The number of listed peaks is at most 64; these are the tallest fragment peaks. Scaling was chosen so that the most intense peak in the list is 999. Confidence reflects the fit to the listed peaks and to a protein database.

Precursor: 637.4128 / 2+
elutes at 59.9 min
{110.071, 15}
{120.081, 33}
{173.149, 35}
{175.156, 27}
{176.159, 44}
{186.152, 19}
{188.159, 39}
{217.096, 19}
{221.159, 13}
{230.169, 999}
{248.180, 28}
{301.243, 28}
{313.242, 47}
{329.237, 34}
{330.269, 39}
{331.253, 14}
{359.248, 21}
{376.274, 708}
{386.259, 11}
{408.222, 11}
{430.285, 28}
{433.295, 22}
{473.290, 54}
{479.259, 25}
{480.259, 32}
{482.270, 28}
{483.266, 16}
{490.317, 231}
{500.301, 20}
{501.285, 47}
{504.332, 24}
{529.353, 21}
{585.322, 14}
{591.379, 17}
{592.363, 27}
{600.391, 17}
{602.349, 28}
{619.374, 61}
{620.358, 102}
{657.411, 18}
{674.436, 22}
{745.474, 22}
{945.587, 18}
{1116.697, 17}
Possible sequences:
1. [+229.1629]-VTVAGLAGK[+229.1629], probability 99%
Formula: C52[13C]8H106N12[15N]2O15; Share of listed intensity explained: 64%; Bond coverage: 8 of 8; Protein match: Parkinson disease protein 7 homolog (Park7, Q99LX0); Location: 33-41; Measured neutral mass: 1272.811 Da
Annotation: tag ion (230.169), a1 (301.243), b1 (329.237), y1-NH3 (359.248), y1 (376.274), b2 (430.285), y2 (433.295), y3 (504.332), b3 (529.353), b4 (600.391), b5 (657.411), y5 (674.436), y6 (745.474), y8 (945.587)

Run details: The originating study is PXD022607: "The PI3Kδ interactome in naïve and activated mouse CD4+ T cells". The sample material stems from Mus musculus. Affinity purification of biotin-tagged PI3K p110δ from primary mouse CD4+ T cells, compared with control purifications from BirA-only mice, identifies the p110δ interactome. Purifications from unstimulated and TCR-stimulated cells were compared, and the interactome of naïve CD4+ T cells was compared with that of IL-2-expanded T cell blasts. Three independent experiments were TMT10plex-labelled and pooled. Experimental condition: material: CD4+ T cell blasts; extract: streptavidin affinity purification; mixed: p110δ-AviTag vs control pull-down, unstimulated vs TCR-stimulated. Digestion enzyme: trypsin. Measured on Q Exactive Plus (HCD).